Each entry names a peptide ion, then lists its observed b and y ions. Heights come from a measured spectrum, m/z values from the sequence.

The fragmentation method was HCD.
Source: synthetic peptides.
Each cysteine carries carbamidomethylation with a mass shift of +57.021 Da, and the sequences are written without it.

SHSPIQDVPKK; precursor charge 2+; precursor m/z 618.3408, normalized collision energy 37
147.113 90 "y1"; 225.098 999 "b2"; 275.208 50 "y2"; 312.130 300 "b3";
372.261 360 "y3"; 471.329 110 "y4"; 522.267 20 "b5"; 574.825 20 "y10^2";
586.356 20 "y5"; 714.414 30 "y6"; 765.353 80 "b7"; 827.499 30 "y7";
864.421 40 "b8"; 924.551 240 "y8"; 1011.583 220 "y9"; 1089.569 10 "b10"

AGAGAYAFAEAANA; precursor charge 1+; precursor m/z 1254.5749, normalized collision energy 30
200.103 120 "b3"; 257.124 330 "b4"; 275.135 90 "y3"; 328.162 679 "b5";
491.225 999 "b6"; 562.262 929 "b7"; 709.330 759 "b8"; 780.367 490 "b9";
909.410 440 "b10"; 980.447 350 "b11"; 1051.484 160 "b12"

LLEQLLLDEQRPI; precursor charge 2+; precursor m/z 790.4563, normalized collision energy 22
132.102 116 "y1"; 227.175 305 "b2"; 229.155 147 "y2"; 356.218 358 "b3";
612.851 95 "y10^2"; 677.372 242 "y11^2"; 724.909 999 "b12^2"; 733.914 95 "y12^2";
1224.695 231 "y10"; 1353.737 158 "y11"

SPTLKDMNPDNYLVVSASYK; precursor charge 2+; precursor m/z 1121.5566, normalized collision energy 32
147.113 100 "y1"; 185.092 150 "b2"; 286.140 370 "b3"; 310.176 310 "y2";
397.208 420 "y3"; 399.224 320 "b4"; 468.245 250 "y4"; 527.319 90 "b5";
555.277 999 "y5"; 642.346 480 "b6"; 654.346 689 "y6"; 688.811 140 "b12^2";
745.353 80 "b13^2"; 753.414 290 "y7"; 773.386 400 "b7"; 794.887 60 "b14^2";
866.498 200 "y8"; 887.429 729 "b8"; 922.448 210 "y16^2"; 923.456 70 "b17^2";
978.990 170 "y17^2"; 1029.562 90 "y9"; 1099.509 80 "b10"; 1143.604 190 "y10";
1355.684 899 "y12"; 1376.615 50 "b12"; 1469.727 200 "y13"; 1715.795 60 "y15"

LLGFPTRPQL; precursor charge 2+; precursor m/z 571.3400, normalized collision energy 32
132.102 20 "y1"; 227.175 250 "b2"; 284.197 240 "b3"; 356.211 130 "y6^2";
357.213 40 "y3"; 429.745 20 "y7^2"; 431.265 10 "b4"; 614.362 40 "y5";
711.415 999 "y6"; 858.483 60 "y7"; 915.505 719 "y8"; 1028.589 60 "y9"

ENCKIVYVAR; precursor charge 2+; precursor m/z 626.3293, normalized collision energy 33
175.119 200 "y1"; 244.093 90 "b2"; 246.156 120 "y2"; 345.224 130 "y3";
404.123 100 "b3"; 424.771 30 "y7^2"; 504.787 200 "y8^2"; 508.288 490 "y4";
532.218 20 "b4"; 561.808 120 "y9^2"; 607.356 999 "y5"; 645.302 100 "b5";
720.440 969 "y6"; 848.535 340 "y7"; 1008.566 160 "y8"; 1122.609 10 "y9"

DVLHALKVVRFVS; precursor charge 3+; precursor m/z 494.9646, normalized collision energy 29
106.050 100 "y1"; 215.103 200 "b2"; 328.187 20 "b3"; 353.716 30 "y6^2";
389.235 20 "b7^2"; 417.763 60 "y7^2"; 438.769 70 "b8^2"; 465.246 50 "b4";
474.305 30 "y8^2"; 508.288 80 "y4"; 509.824 100 "y9^2"; 536.283 110 "b5";
566.353 20 "b10^2"; 578.353 400 "y10^2"; 607.356 250 "y5"; 634.896 999 "y11^2";
639.888 70 "b11^2"; 649.367 120 "b6"; 684.430 20 "y12^2"; 689.422 140 "b12^2";
706.425 220 "y6"; 777.462 40 "b7"; 834.520 50 "y7"; 947.604 30 "y8";
1018.641 50 "y9"

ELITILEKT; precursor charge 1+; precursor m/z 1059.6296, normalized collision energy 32
243.134 681 "b2"; 248.160 257 "y2"; 356.218 500 "b3"; 377.203 106 "y3";
457.266 999 "b4"; 490.287 242 "y4"; 570.350 348 "b5"; 603.371 121 "y5";
683.434 106 "b6"; 704.419 151 "y6"; 812.476 30 "b7"; 817.503 30 "y7"

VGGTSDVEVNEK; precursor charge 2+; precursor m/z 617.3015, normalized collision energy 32
147.113 130 "y1"; 157.097 569 "b2"; 214.119 360 "b3"; 276.155 130 "y2";
315.166 150 "b4"; 359.193 20 "y6^2"; 390.198 669 "y3"; 402.198 10 "b5";
489.267 519 "y4"; 510.746 40 "y9^2"; 517.225 120 "b6"; 539.257 10 "y10^2";
567.767 10 "y11^2"; 616.294 20 "b7"; 618.309 739 "y5"; 717.378 589 "y6";
745.336 80 "b8"; 832.405 619 "y7"; 919.437 999 "y8"; 1020.484 190 "y9";
1077.506 380 "y10"; 1134.527 969 "y11"

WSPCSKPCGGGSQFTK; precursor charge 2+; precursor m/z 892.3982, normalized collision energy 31
147.113 20 "y1"; 248.160 70 "y2"; 274.119 60 "b2"; 395.229 50 "y3";
618.234 20 "b5"; 707.316 20 "y13^2"; 724.362 20 "y7"; 746.329 20 "b6";
755.842 999 "y14^2"; 781.384 50 "y8"; 799.359 150 "y15^2"; 941.415 20 "y9";
1038.467 559 "y10"; 1166.562 30 "y11"; 1253.594 70 "y12"; 1510.678 50 "y14"

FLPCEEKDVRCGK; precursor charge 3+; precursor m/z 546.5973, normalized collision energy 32
147.113 20 "y1"; 261.160 80 "b2"; 310.171 260 "y5^2"; 364.165 20 "y3";
431.732 10 "y7^2"; 520.266 20 "y4"; 560.774 40 "y9^2"; 619.334 110 "y5";
640.790 210 "y10^2"; 689.316 999 "y11^2"; 734.361 50 "y6"; 745.858 30 "y12^2";
862.456 30 "y7"; 991.499 30 "y8"; 1120.542 40 "y9"

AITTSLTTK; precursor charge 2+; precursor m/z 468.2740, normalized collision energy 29
147.113 20 "y1"; 185.128 240 "b2"; 248.160 40 "y2"; 286.176 30 "b3";
349.208 80 "y3"; 376.213 20 "y7^2"; 462.292 30 "y4"; 549.324 140 "y5";
650.372 180 "y6"; 751.420 999 "y7"; 864.504 10 "y8"